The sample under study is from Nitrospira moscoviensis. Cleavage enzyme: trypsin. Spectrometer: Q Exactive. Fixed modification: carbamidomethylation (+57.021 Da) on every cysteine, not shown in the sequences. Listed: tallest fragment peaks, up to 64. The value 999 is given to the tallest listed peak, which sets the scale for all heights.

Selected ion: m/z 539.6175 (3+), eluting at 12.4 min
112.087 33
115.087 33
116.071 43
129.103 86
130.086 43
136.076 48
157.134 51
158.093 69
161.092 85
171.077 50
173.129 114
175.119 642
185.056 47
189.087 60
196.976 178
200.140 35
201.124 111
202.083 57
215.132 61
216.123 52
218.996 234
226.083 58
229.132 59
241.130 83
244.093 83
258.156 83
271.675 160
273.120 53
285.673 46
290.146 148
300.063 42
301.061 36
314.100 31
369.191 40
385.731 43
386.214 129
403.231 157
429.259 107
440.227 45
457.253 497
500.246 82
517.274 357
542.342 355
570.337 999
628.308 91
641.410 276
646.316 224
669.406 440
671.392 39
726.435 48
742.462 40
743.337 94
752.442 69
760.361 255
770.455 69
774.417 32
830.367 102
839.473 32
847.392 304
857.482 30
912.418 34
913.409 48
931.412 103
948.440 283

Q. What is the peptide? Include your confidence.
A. {"TRQALVTSNENLDR": "99%"}

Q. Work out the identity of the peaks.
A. {"y1": 175.119, "y2": 290.146, "y3": 403.231, "y4": 517.274, "y5": 646.316, "y6": 760.361, "y7": 847.392, "y8": 948.440, "b2": 258.156, "b3": 386.214, "b4": 457.253, "b4 2+": 229.132, "b5": 570.337, "b5 2+": 285.673, "b6": 669.406, "b7": 770.455, "b7 2+": 385.731, "b8": 857.482, "y1-NH3": 158.093, "y2-NH3": 273.120, "y4-NH3": 500.246, "y5-H2O": 628.308, "y6-NH3": 743.337, "y7-NH3": 830.367, "y8-NH3": 931.412, "b2-NH3": 241.130, "b3-NH3": 369.191, "b4-NH3": 440.227, "b7-H2O": 752.442, "b8-H2O": 839.473, "a4": 429.259, "a5": 542.342, "a6": 641.410, "a7": 742.462, "internal TS-CO": 161.092, "internal TS-H2O": 171.077, "internal VT-CO": 173.129, "internal TS": 189.087, "internal VT": 201.124, "internal SN": 202.083, "internal NE-H2O": 226.083, "internal NE": 244.093, "imm R-NH3": 112.087}

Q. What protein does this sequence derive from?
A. OmpA-like domain-containing protein (NITMOv2_2507, A0A0K2GD97), residues 78 to 91.